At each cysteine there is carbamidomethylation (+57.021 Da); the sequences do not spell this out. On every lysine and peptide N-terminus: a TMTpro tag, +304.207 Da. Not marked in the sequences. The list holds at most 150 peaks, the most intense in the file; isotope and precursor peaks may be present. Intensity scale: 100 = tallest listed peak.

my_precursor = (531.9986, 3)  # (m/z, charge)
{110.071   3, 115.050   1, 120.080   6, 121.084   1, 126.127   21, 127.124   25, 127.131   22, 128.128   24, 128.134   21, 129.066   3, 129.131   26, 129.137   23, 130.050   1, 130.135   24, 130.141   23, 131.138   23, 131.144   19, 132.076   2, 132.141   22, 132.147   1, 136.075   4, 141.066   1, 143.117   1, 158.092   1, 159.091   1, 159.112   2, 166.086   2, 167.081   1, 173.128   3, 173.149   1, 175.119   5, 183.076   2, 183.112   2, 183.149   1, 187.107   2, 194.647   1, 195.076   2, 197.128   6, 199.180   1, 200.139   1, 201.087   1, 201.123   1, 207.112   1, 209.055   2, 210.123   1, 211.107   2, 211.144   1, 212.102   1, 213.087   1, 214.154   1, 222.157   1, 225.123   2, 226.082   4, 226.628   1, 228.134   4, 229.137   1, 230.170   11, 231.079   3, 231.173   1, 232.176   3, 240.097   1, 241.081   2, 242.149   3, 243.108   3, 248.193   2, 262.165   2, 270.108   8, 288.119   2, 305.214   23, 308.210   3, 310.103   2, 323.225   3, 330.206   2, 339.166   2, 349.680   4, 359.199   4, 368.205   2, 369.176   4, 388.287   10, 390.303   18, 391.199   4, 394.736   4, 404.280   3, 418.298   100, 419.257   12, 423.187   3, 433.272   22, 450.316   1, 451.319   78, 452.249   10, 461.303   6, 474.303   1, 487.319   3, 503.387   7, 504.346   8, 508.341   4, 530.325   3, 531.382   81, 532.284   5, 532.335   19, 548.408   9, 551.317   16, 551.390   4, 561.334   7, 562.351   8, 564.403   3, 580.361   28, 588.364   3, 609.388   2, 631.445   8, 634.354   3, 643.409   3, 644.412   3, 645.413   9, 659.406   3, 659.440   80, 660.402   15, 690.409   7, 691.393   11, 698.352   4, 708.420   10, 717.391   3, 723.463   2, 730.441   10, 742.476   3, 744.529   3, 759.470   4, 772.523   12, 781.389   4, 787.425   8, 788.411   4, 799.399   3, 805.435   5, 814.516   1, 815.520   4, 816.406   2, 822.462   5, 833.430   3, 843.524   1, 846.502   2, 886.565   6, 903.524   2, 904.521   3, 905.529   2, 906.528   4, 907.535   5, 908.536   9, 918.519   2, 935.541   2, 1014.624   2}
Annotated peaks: 451.32: y1+ +K, 580.36: y2+ +E, 708.42: y3+ +Q, 822.46: y4+ +N, 935.54: y5+ +L, 418.30: b1+ +L, 659.44: b3+ +IQ, 772.52: b4+ +L, 886.57: b5+ +N, 1014.62: b6+ +Q, 562.35: y2-H2O+, 690.41: y3-H2O+, 691.39: y3-NH3+, 805.44: y4-NH3+, 918.52: y5-NH3+, 390.30: a1+, 503.39: a2+, 631.45: a3+, 744.53: a4+, 200.14: internal-LN-CO, 214.15: internal-IQ-CO, 228.13: internal-LN, 242.15: internal-IQ, 243.11: internal-NQ, 305.21: intact tag, 126.13: reporter, 127.12: reporter, 127.13: reporter, 128.13: reporter, 128.13: reporter, 129.13: reporter, 129.14: reporter, 130.14: reporter, 130.14: reporter, 131.14: reporter, 131.14: reporter, 132.14: reporter, 132.15: reporter, 229.14: internal-LN M+1
Peptide: LIQLNQEK - near certain
Modifications: only the fixed ones | Elemental formula: C59[13C]14H126N14[15N]4O20 | Share of listed intensity explained: 58% | Protein match: Thyroid hormone receptor interactor 11 (Trip11, B2RY51) | Species: Mus musculus

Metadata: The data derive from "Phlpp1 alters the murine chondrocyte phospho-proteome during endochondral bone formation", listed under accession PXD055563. Species sampled: Mus musculus. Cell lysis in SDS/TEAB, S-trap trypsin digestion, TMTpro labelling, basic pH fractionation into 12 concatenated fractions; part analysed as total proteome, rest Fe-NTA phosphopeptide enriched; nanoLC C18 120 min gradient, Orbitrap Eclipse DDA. Proteins were digested with trypsin.